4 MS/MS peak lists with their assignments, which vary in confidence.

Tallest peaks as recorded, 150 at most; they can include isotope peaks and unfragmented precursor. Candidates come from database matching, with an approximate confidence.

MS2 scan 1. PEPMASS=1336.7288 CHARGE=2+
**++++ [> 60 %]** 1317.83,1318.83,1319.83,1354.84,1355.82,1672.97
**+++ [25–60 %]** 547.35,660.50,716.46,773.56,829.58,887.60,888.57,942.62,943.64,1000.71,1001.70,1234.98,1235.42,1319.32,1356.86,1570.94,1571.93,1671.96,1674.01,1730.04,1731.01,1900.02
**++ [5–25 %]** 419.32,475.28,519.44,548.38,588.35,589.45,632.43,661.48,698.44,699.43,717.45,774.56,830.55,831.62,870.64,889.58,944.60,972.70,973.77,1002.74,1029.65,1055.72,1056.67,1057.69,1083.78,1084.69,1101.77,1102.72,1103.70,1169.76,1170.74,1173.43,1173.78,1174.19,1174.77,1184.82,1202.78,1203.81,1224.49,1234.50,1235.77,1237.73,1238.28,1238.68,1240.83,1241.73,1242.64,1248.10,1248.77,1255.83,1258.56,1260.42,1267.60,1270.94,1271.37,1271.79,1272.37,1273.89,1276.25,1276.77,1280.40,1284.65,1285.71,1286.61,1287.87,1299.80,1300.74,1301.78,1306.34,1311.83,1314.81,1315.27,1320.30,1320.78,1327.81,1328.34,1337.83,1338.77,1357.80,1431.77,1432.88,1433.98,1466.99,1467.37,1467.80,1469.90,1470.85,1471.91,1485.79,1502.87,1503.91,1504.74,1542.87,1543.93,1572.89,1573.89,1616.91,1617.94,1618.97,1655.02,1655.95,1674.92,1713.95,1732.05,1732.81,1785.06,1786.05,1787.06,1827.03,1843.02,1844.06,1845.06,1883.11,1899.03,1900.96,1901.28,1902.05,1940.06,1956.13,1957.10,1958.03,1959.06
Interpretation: [+304.2054]-NQILNLTTDNAN[+0.9840]ILLQIDNAR (prob. 30%) or [+304.2054]-NQILNLTTDNANILLQIDNAR picked at isotope +1 (prob. 30%) or [+304.2054]-NQILNLTTDNANILLQ[+0.9840]IDNAR (prob. 15%) or [+304.2054]-NQILNLTTDN[+0.9840]ANILLQIDNAR (prob. 15%)
Annotation (first sequence): 1355.82 y12; 1317.83 b9; 1318.83 b9 iso1; 1672.97 y15; 1000.71 b6; 942.62 y8; 887.60 b5; 660.50 b3; 1356.86 y12 iso1; 1900.02 y17; 829.58 y7; 773.56 b4; 1001.70 b6 iso1; 1571.93 y14; 547.35 b2; 1674.01 y15 iso1; 1731.01 b13; 716.46 y6; 888.57 b5 iso1; 830.55 y7 iso1; 1957.10 b15; 1786.05 y16; 774.56 b4 iso1; 1101.77 b7; 1170.74 y10; 1900.96 y17 iso1; 1300.74 b9-NH3; 1470.85 y13; 661.48 b3 iso1; 1958.03 b15 iso1; 1102.72 b7 iso1; 1055.72 y9; 1732.05 b13 iso1; 1572.89 y14 iso1; 1617.94 b12; 1301.78 b9-NH3 iso1; 717.45 y6 iso1; 588.35 y5; 1502.87 b11; 1787.06 y16 iso1; 1503.91 b11 iso1; 1184.82 b8-H2O; 1471.91 y13 iso1; 1056.67 y9 iso1; 1241.73 y11; 1327.81 p-H2O^2; 475.28 y4; 419.32 b1; 1083.78 b7-H2O; 632.43 a3; 1431.77 b10; 1618.97 b12 iso1; 972.70 a6; 548.38 b2 iso1; 699.43 y6-NH3; 1338.77 y12-NH3; 1713.95 b13-NH3; 1827.03 b14-NH3; 1299.80 b9-H2O; 519.44 a2; 1242.64 y11 iso1; 1202.78 b8; 698.44 y6-H2O; 870.64 b5-NH3; 1485.79 b11-NH3; 1883.11 y17-NH3; 1940.06 b15-NH3; 589.45 y5 iso1

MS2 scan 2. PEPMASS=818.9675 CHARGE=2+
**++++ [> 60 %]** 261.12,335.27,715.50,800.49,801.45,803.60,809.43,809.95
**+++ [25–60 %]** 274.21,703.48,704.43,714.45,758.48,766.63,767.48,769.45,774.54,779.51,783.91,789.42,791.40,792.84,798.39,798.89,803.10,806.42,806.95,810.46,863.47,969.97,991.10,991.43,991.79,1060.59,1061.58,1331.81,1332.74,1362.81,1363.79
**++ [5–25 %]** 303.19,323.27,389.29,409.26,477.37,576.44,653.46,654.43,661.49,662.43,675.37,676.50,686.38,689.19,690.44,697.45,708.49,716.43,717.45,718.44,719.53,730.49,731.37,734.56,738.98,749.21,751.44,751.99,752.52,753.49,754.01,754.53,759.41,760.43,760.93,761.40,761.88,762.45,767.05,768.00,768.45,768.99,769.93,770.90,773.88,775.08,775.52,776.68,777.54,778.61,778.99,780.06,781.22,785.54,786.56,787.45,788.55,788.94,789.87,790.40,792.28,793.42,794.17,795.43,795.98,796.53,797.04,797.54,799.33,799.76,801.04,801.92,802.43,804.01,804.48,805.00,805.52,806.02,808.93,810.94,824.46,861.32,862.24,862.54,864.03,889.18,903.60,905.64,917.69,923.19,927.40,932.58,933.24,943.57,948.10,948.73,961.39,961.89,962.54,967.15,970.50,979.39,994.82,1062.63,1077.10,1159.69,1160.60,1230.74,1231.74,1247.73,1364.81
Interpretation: [+304.2054]-TAVVVGTVTDDVR picked at isotope +1 (prob. 65%)
Annotation: 809.43 p-H2O^2; 704.43 y6; 1362.81 b11; 774.54 b5; 1363.79 b11 iso1; 1060.59 y10; 274.21 y2; 1061.58 y10 iso1; 805.52 y7; 576.44 b3; 1230.74 y12; 862.54 y8; 675.37 b4; 1231.74 y12 iso1; 961.39 y9; 932.58 b7; 1159.69 y11; 389.29 y3; 477.37 b2; 1247.73 b10

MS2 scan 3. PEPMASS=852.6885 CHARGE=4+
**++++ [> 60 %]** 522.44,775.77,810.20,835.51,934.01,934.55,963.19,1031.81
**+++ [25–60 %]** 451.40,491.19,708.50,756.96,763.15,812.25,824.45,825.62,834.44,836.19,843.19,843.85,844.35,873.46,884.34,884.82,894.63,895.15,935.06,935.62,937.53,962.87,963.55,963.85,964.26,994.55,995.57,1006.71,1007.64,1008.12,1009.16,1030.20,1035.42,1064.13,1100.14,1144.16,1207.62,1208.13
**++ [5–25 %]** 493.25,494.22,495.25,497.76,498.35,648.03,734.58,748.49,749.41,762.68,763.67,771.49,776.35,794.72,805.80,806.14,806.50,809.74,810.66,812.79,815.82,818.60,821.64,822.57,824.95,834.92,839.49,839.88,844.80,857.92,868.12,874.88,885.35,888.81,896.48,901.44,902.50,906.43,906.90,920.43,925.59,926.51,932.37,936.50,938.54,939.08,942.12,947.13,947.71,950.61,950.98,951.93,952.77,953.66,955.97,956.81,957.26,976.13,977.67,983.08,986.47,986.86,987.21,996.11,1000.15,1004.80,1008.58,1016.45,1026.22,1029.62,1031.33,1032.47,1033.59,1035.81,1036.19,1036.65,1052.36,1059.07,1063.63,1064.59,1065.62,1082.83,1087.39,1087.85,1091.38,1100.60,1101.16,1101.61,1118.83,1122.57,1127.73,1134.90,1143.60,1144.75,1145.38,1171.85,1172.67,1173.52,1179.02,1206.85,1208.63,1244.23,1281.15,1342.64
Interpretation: [+304.2054]-SGPFGQIFRPDNFVFGQSGAGNN[+0.9840]WAK[+304.2054] (prob. 75%) or [+304.2054]-SGPFGQIFRPDNFVFGQSGAGN[+0.9840]NWAK[+304.2054] (prob. 20%)
The peaks do not settle the modification site.
Annotation (first sequence): 934.01 b14^2; 522.44 y2; 1100.14 b17^2; 994.55 y6; 451.40 y1; 844.35 y20^3; 884.82 b13^2; 708.50 y3; 1207.62 b20^2; 995.57 y6 iso1; 937.53 y5; 894.63 y14^2; 1143.60 b18^2; 1122.57 y8; 938.54 y5 iso1

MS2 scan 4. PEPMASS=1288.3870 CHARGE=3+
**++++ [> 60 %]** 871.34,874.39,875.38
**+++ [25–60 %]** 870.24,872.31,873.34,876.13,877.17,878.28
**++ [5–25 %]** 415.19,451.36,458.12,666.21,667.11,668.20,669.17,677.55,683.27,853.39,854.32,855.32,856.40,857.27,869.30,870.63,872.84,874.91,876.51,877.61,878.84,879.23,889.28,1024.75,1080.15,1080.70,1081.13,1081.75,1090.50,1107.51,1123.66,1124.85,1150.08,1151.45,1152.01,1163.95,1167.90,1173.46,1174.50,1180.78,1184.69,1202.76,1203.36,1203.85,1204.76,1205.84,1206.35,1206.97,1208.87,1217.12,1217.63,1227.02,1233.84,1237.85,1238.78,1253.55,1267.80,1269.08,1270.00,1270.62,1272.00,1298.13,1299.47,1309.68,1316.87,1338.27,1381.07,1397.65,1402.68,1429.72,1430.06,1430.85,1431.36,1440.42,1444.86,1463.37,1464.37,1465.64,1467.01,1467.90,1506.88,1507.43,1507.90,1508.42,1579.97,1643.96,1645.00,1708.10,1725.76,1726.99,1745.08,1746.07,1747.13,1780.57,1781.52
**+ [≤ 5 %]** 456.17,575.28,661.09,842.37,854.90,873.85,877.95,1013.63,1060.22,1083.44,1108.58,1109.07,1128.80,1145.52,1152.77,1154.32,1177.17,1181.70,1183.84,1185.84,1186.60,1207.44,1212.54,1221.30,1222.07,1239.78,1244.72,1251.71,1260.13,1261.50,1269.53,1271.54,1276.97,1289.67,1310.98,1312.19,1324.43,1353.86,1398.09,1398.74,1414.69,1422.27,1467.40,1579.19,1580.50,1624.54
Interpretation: [+304.2054]-SENVQDLLLLDVTPLSLGIETAGGVM[+15.9949]TVLIK[+304.2054] (prob. 90%)
Annotation: 873.34 b13^2; 1237.85 y9; 1238.78 y9 iso1; 1643.96 b12; 1430.06 b10; 1180.78 y8; 855.32 y14^2; 1745.08 b13; 1203.85 b8; 1316.87 b9; 1204.76 b8 iso1; 451.36 y1; 1024.75 y6; 677.55 y3; 1123.66 y7; 1645.00 b12 iso1; 1090.50 b7; 1181.70 y8 iso1

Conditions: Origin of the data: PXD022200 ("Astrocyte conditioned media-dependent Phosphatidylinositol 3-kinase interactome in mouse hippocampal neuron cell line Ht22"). Sample source (organism): Mus musculus. The study asks which proteins bind neuronal PI3K in response to astrocyte-secreted signals. Light formalin crosslinking, p85 PI3K immunoprecipitation, urea denaturation, TCEP/4-vinylpyridine, trypsin digest, iTRAQ 8plex, pooled; C18 pH 2 cleanup plus high-pH RP fractions; 260-min nano-LC C18, Orbitrap Fusion SPS-MS3 reporter quantification. The sample: strain: Ht22; material: cells; extract: PI3K p85 immunoprecipitate; mixed channels: astrocyte conditioned media x3, cell-free media x3, blocking-peptide negative control. Protease for the digest: trypsin. Spectra were recorded on Orbitrap Fusion using CID fragmentation. Fragment masses are of low resolution, good to about 0.5 m/z.